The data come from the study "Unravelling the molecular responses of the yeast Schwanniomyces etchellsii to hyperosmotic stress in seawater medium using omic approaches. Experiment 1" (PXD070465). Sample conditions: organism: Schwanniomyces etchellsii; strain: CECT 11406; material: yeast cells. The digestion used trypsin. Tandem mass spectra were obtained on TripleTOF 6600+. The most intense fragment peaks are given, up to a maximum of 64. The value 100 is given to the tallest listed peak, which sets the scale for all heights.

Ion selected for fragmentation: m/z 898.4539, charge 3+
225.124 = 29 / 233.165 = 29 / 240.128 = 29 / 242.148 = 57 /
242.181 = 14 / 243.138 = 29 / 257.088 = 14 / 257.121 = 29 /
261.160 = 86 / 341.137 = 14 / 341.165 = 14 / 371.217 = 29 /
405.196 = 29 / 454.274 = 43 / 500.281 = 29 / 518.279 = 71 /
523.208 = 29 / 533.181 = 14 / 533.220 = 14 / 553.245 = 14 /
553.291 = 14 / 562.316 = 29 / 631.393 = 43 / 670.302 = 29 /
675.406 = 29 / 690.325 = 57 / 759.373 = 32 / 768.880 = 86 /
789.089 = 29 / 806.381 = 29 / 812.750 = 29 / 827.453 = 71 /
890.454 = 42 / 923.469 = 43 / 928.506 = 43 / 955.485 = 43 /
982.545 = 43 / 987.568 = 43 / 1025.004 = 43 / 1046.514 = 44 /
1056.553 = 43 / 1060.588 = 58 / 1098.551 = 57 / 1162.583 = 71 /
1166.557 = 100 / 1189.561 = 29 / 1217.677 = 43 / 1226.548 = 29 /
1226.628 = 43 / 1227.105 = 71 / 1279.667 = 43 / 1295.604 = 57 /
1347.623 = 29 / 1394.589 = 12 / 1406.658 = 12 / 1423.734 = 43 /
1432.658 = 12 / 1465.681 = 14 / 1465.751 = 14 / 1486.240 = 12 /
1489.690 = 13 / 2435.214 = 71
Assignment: LQQQFSSQLETIDDPC[Carbamidomethyl]KLVNTTK
Chance of being right: 90%
Modifications: carbamidomethylation on C16
Calculated monoisotopic mass: 2692.3378 Da
Precursor mass error: +0.8 ppm
Bond coverage: 8 of 22
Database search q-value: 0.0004
Measured neutral mass: 2692.340 Da
Marked peaks: 225.124 b2-NH3 | 242.148 b2 | 562.316 y5 | 675.406 y6 | 1025.004 y18^2+ | 1060.588 y9 | 1098.551 y19^2+ | 1162.583 y20^2+ | 1189.561 b10 | 1226.628 y21^2+ | 2435.214 y21-NH3